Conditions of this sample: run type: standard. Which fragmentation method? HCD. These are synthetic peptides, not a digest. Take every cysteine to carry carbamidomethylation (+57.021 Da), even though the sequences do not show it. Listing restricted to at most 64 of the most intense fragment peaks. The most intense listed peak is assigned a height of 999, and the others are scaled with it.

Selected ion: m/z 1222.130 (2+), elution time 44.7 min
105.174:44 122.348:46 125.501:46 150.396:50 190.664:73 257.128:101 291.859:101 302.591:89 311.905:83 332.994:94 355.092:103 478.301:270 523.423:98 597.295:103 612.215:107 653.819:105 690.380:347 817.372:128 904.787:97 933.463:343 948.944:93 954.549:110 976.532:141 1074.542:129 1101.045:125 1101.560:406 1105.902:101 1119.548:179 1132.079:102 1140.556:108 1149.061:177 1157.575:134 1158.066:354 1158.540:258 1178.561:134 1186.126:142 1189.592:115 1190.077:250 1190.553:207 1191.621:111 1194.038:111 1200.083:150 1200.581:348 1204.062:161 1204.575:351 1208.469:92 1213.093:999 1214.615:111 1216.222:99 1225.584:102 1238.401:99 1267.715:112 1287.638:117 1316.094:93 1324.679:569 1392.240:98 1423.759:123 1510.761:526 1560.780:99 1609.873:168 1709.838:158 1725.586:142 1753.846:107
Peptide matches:
1. LENYSNLVSVGYQASKPDALFK (0.90)
Mods: none; Chemical formula: C111H171N27O35; Monoisotopic mass: 2442.2431 Da; Bond coverage: 9 of 21; Neutral mass: 2442.245 Da; Residues whose order the peaks leave open: L1-E2, N3-L7, G11-Q13, A14-K16, P17-D18, A19-F21
Assigned peaks:
105.174 44 ?
122.348 46 ?
125.501 46 ?
150.396 50 ?
190.664 73 ?
257.128 101 ?
291.859 101 ?
302.591 89 ?
311.905 83 ?
332.994 94 ?
355.092 103 ?
478.301 270 y4+
523.423 98 ?
597.295 103 ?
612.215 107 ?
653.819 105 ?
690.380 347 y6+
817.372 128 b7-NH3+
904.787 97 ?
933.463 343 b8+
948.944 93 ?
954.549 110 ?
976.532 141 y9+
1074.542 129 ?
1101.045 125 y20++
1101.560 406 b10-H2O+
1105.902 101 ?
1119.548 179 b10+
1132.079 102 ?
1140.556 108 b21-NH3++
1149.061 177 b21++
1157.575 134 ?
1158.066 354 ?
1158.540 258 ?
1178.561 134 ?
1186.126 142 ?
1189.592 115 ?
1190.077 250 ?
1190.553 207 ?
1191.621 111 ?
1194.038 111 ?
1200.083 150 ?
1200.581 348 ?
1204.062 161 ?
1204.575 351 ?
1208.469 92 ?
1213.093 999 precursor-H2O++
1214.615 111 ?
1216.222 99 ?
1225.584 102 ?
1238.401 99 ?
1267.715 112 ?
1287.638 117 ?
1316.094 93 ?
1324.679 569 y12+
1392.240 98 ?
1423.759 123 y13+
1510.761 526 y14+
1560.780 99 ?
1609.873 168 y15+
1709.838 158 ?
1725.586 142 ?
1753.846 107 b16+